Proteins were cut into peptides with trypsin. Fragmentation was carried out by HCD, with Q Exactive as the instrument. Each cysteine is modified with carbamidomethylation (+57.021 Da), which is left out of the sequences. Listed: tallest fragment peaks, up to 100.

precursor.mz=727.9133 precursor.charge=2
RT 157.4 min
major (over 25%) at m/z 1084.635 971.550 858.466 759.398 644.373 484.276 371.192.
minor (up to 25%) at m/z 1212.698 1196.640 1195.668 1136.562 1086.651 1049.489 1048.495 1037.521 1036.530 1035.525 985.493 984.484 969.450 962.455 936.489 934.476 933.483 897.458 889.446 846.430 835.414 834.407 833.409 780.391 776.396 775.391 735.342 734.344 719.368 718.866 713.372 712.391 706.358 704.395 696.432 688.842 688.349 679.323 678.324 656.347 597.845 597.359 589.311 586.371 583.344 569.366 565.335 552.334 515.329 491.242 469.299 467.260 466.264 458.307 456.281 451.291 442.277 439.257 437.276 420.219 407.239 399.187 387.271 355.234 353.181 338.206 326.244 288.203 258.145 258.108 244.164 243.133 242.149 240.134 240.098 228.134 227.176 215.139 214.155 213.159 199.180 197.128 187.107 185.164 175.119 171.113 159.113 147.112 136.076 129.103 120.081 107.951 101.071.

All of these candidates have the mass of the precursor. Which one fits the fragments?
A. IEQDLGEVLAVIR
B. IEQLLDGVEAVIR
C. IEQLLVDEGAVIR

(C)

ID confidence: 0.99
Explained peaks: 101.071: Imm-Q, 171.113: int(AV), 175.119: y1, 185.164: int(LV-CO), 199.180: int(LL-CO), 213.159: int(LV), 214.155: int(QL-CO), 215.139: a2, 227.176: int(LL), 228.134: int(GAV), 240.098: int(EQ-H2O), 242.149: int(QL), 243.133: b2, 258.108: int(EQ), 288.203: y2, 326.244: int(LLV), 353.181: b3-H2O, 355.234: int(QLL), 371.192: b3, 387.271: y3, 456.281: a4, 458.307: y4, 466.264: b4-H2O, 484.276: b4, 515.329: y5, 569.366: a5, 597.359: b5, 597.845: y11-H2O++, 644.373: y6, 696.432: b6, 759.398: y7, 858.466: y8, 971.550: y9, 1084.635: y10, 1195.668: y11-NH3, 1212.698: y11